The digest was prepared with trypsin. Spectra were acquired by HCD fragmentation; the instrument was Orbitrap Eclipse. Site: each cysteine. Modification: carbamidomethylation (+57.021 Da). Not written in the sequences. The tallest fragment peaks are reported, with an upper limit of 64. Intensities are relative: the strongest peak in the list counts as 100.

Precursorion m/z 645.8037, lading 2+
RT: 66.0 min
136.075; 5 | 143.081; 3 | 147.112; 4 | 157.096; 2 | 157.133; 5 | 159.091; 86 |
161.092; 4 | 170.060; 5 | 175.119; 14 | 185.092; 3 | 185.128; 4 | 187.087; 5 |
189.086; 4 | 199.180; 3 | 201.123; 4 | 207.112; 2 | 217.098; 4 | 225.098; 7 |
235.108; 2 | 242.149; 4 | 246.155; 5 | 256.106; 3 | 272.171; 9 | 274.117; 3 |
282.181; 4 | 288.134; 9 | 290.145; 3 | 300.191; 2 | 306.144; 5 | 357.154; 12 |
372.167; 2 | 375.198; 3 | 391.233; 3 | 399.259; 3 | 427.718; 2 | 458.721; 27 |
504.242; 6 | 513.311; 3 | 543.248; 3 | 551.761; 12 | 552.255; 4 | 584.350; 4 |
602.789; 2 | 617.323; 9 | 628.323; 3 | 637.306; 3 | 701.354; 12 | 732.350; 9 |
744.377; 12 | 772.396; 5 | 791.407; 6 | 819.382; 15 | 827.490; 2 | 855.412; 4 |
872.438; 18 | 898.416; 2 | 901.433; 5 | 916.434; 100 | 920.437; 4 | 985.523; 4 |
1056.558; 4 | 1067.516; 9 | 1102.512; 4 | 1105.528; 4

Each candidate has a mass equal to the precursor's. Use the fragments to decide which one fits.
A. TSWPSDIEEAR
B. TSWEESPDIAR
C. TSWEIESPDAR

Option A.

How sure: 90%
Ion assignments: 916.434 y8, 159.091 imm. W, 458.721 y8²⁺, 819.382 y7, 175.119 y1, 551.761 y9²⁺, 357.154 b3-H2O, 732.350 y6, 617.323 y5, 504.242 y4, 246.155 y2, 1102.512 y9, 161.092 a2, 189.086 b2, 543.248 y9-NH3²⁺, 185.092 internal PS, 375.198 y3, 274.117 internal SW, 256.106 internal SW-H2O, 898.416 y8-H2O, 157.096 internal PS-CO